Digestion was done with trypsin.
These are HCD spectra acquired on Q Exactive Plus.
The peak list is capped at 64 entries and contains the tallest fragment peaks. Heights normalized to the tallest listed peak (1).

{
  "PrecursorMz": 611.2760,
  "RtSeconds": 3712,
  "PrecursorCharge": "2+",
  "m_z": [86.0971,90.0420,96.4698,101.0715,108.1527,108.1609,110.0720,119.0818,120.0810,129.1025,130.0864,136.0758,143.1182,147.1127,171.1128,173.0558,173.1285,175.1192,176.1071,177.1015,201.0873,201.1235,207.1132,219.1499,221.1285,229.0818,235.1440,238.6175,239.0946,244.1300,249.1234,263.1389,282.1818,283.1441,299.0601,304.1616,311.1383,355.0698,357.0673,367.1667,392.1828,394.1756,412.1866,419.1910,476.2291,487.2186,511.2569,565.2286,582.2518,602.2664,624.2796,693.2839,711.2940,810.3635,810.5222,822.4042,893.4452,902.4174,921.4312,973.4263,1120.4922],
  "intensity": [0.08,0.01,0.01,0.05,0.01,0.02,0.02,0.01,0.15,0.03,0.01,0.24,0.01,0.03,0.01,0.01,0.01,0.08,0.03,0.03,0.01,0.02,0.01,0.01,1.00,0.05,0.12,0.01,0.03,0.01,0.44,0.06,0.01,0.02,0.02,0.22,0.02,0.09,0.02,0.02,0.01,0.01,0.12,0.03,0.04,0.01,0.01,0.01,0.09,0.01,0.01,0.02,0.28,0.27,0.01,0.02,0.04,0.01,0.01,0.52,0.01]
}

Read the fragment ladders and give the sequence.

Taking the precursor at m/z 611.2760 with its charge of 2+, we get a neutral mass of 1220.537 Da.

y series, read from the C-terminus, starting from water plus a proton (19.018):
y1 175.1192: +156.1014 = R
y2 304.1616: +129.0424 = E
y3 419.1910: +115.0294 = D
y4 582.2518: +163.0608 = Y
y5 711.2940: +129.0422 = E
y6 810.3635: +99.0695 = V
y7 973.4263: +163.0628 = Y
y8 1120.4922: +147.0659 = F
From the last y ion to the intact peptide (MH+): 101.05 = T

b series, N-terminal residue first, counted from a proton (1.007):
b2 249.1234: +248.1161 = a gap consistent with F + T
b3 412.1866: +163.0632 = Y
b4 511.2569: +99.0703 = V

The peptide that matches is TFYVEYDER, with a calculated mass of 1220.535 Da.

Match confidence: very high
Fragment annotation: a2 (221.1285), y7 (973.4263), b2 (249.1234), y5 (711.2940), y6 (810.3635), imm. Y (136.0758), y2 (304.1616), imm. F (120.0810), b3 (412.1866), internal YV-CO (235.1440), y4 (582.2518), y1 (175.1192), internal YV (263.1389), y3 (419.1910), internal FY-CO (283.1441), internal FY (311.1383), y5-H2O (693.2839), precursor-H2O(2+) (602.2664), y8 (1120.4922), internal YVE (392.1828), y7(2+) (487.2186), b3-H2O (394.1756), b4 (511.2569), y4-NH3 (565.2286)